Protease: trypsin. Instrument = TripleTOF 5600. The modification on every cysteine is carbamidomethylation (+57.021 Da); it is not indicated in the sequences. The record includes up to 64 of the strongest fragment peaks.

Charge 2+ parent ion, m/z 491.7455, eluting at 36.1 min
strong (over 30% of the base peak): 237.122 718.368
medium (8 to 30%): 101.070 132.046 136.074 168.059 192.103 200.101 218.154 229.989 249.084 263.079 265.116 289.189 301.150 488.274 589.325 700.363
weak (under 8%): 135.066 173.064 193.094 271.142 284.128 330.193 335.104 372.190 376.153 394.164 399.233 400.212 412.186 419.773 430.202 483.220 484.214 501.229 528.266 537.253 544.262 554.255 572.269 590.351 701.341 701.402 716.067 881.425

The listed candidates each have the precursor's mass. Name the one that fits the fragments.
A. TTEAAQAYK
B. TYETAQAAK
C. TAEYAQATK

Answer: B, TYETAQAAK. Matched b and y ions per candidate: 1 for A, 8 for B and 1 for C.

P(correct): 99%
Peaks accounted for: 101.070: imm Q; 136.074: imm Y; 200.101: internal AQ; 218.154: y2; 237.122: a2; 265.116: b2; 289.189: y3; 301.150: internal TAQ; 376.153: b3-H2O; 394.164: b3; 399.233: y4-H2O; 400.212: y4-NH3; 483.220: p-NH3^2; 488.274: y5; 589.325: y6; 700.363: y7-H2O; 701.341: y7-NH3; 718.368: y7; 881.425: y8